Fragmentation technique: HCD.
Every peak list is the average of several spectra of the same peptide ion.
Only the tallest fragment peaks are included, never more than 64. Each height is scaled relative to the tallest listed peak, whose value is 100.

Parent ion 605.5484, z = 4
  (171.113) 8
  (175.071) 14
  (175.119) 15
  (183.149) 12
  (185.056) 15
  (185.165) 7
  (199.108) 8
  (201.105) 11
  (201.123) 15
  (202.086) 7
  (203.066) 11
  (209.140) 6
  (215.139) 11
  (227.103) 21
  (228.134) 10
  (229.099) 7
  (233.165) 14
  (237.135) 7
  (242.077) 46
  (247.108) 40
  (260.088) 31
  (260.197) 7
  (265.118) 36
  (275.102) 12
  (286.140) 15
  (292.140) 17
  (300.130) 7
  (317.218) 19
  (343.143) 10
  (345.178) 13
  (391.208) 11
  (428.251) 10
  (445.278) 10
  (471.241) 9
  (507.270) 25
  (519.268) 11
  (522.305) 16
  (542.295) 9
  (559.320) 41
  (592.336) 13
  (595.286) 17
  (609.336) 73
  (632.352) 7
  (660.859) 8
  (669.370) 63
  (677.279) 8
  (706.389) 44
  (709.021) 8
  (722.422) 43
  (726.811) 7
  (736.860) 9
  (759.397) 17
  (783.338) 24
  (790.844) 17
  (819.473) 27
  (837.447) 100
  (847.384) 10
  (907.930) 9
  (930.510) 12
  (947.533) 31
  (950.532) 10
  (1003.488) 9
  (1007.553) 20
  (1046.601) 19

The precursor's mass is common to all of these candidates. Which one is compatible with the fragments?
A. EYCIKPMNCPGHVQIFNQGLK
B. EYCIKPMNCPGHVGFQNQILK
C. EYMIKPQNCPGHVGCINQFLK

Pick A, EYCIKPMNCPGHVQIFNQGLK.

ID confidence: high
Ion assignments: 260.197: y2, 265.118: a2, 275.102: b2-H2O, 292.140: int(PGH), 300.130: int(NQG), 317.218: y3, 343.143: int(PMN), 391.208: int(PGHV), 428.251: y4-NH3, 445.278: y4, 471.241: int(KPMN), 519.268: int(PGHVQ), 542.295: y5-NH3, 559.320: y5, 592.336: y10++, 632.352: int(PGHVQI), 660.859: y12-NH3++, 669.370: y12++, 706.389: y6, 819.473: y7, 847.384: b7-H2O, 930.510: y8-NH3, 947.533: y8, 1046.601: y9